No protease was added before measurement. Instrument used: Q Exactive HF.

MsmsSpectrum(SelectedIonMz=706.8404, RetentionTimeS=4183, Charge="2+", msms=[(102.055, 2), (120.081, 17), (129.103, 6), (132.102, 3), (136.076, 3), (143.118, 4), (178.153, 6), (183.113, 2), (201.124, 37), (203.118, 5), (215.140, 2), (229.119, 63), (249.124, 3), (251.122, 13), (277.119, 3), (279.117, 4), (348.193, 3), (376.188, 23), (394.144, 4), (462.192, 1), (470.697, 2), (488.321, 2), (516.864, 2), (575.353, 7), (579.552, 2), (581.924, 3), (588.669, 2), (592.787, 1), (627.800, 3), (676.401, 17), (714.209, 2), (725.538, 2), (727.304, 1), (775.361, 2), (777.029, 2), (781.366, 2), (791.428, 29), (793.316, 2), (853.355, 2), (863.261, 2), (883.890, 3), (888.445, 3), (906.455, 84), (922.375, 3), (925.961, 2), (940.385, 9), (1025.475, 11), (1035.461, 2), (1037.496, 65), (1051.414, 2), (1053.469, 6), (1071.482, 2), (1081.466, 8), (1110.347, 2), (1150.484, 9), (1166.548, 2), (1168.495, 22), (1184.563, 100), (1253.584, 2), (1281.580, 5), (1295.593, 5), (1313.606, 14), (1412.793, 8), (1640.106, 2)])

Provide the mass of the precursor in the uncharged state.
Take the m/z, subtract 1.00728, multiply what remains by 2, and you get 1411.666 Da.

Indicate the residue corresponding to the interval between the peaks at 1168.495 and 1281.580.
Here the gap is 113.085, a match for leucine or isoleucine (L/I) with its residue mass of 113.084.

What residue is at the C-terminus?
The residue is leucine or isoleucine (L/I).

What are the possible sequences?
1. VEFMDDTSRSII | 99%

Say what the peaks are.
1184.563 → y10
906.455 → y8
1037.496 → y9
229.119 → b2
201.124 → a2
791.428 → y7
376.188 → b3
1168.495 → b10
676.401 → y6
120.081 → imm. F
1313.606 → y11
251.122 → int FM-CO
1150.484 → b10-H2O
1081.466 → b9
575.353 → y5
1053.469 → a9
1295.593 → y11-H2O
1281.580 → b11
279.117 → int FM
394.144 → int FMD
132.102 → y1
888.445 → y8-H2O
277.119 → int EF
249.124 → int EF-CO
348.193 → a3
488.321 → y4
102.055 → imm. E
1166.548 → y10-H2O
1253.584 → a11
592.787 → y10²⁺